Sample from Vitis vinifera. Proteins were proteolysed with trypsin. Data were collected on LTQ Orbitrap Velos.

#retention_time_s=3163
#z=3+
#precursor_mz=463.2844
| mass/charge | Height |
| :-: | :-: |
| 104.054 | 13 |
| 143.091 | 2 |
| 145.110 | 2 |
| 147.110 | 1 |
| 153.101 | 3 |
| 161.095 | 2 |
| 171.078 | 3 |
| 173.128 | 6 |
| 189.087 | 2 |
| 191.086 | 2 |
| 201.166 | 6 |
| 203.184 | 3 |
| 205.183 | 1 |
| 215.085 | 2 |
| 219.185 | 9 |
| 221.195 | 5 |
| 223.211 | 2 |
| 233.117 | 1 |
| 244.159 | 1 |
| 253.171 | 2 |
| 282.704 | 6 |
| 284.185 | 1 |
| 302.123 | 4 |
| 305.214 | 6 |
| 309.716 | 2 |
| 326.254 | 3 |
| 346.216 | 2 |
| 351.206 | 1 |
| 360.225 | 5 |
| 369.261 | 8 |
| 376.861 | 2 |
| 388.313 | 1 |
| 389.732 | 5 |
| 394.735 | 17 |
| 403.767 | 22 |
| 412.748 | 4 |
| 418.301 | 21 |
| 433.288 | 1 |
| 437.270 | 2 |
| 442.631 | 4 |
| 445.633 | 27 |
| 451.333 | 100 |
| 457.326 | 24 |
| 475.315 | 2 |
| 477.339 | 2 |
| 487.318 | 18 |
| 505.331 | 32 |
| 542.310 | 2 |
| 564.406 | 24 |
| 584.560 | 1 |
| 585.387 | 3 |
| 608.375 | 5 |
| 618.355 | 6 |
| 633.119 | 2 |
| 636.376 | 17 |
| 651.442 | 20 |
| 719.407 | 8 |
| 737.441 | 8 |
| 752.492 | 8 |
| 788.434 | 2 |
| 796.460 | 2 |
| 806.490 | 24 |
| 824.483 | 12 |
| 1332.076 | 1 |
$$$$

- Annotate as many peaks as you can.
  451.333 is y1 | 505.331 is b2 | 564.406 is y2 | 418.301 is b1 | 651.442 is y3 | 487.318 is b2-H2O | 636.376 is b3 | 104.054 is immonium M | 737.441 is b4 | 752.492 is y4 | 719.407 is b4-H2O | 282.704 is y2(2+) | 618.355 is b3-H2O | 305.214 is whole tag | 608.375 is a3 | 171.078 is internal-TS-H2O | 477.339 is a2 | 161.095 is internal-TS-CO | 189.087 is internal-TS

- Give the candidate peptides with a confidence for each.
  [+304.2054]-LSMTSLK[+304.2054]
Match confidence: 0.99
Competing matches: none found

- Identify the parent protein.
  Retrovirus-related Pol polyprotein from transposon 297 (pol_2125, A0A438HFT1), residues 209 to 215; it is shared, with other genes numbering 2.

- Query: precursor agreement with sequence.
  From the calculated m/z, 463.2861, an error of -3.8 ppm follows.

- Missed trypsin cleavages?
  None present.

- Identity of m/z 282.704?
  Peak at m/z 282.704, assigned y2(2+): the last 2 residues (LK), charge 2+.